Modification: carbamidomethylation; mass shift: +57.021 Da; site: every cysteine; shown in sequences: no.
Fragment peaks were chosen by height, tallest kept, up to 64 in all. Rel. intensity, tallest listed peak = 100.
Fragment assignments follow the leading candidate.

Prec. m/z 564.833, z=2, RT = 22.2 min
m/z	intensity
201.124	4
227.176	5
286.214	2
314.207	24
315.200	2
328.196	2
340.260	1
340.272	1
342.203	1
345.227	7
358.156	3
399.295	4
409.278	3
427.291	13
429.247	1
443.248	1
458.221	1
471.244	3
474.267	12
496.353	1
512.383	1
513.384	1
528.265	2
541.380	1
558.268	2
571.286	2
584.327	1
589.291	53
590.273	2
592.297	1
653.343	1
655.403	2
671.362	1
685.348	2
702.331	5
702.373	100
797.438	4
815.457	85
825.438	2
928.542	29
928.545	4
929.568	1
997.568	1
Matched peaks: y3 345.227 | y4 474.267 | y5 589.291 | y6 702.373 | y7 815.457 | y8 928.545 | b2 201.124 | b3 314.207 | b4 427.291 | b6 655.403 | y3-NH3 328.196 | y5-H2O 571.286 | y6-NH3 685.348 | y7-H2O 797.438 | b4-H2O 409.278 | a3 286.214 | a4 399.295 | internal-LI 227.176 | internal-LII 340.260 | internal-ILD 342.203 | internal-ILDE 471.244
Interpretation: SLIILDEIGR
Probability: 0.99
PTMs: none; Monoisotopic mass: 1127.6550 Da; Backbone bonds with an ion: 6 of 9; From protein: DNA mismatch repair protein MutS (mutS, B2UMX9); Organism: Akkermansia muciniphila; Precursor neutral mass: 1127.651 Da; Residues the ladder does not order: S1-L2, I8-R10

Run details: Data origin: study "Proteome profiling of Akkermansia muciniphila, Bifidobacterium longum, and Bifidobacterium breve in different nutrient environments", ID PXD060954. This one is from Akkermansia muciniphila ATCC BAA-835. Recorded for this sample: strain: ATCC BAA-835; treatment: monoculture; medium: BHI base medium; material: cell pellet; time: 24 h. The proteins had been digested by trypsin. These spectra were measured on timsTOF Pro.